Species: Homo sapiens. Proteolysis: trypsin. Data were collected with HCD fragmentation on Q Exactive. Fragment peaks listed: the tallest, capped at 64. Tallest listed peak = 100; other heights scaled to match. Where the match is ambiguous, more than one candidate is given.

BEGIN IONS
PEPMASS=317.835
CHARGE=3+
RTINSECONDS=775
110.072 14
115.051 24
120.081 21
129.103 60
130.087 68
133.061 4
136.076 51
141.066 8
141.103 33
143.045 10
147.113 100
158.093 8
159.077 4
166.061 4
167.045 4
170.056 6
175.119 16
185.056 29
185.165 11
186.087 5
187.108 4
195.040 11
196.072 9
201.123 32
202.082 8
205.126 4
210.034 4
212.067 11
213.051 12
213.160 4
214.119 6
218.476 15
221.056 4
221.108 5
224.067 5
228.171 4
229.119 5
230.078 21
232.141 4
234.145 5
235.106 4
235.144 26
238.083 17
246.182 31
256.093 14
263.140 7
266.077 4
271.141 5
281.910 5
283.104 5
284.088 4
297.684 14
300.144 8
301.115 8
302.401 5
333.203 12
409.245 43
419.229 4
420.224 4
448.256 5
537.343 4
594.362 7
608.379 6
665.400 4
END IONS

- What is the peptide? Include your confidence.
  DNAK[GG]YVK
Probability correct: 99%

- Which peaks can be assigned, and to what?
  147.113,y1
246.182,y2
409.245,y3
205.126,y3^2
230.078,b2
301.115,b3
129.103,y1-18
130.087,y1-17
228.171,y2-18
212.067,b2-18
213.051,b2-17
283.104,b3-18
284.088,b3-17
202.082,a2
158.093,int NA-28
186.087,int NA
235.144,int YV-28
263.140,int YV
136.076,Imm-Y

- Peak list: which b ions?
  b2 and b3.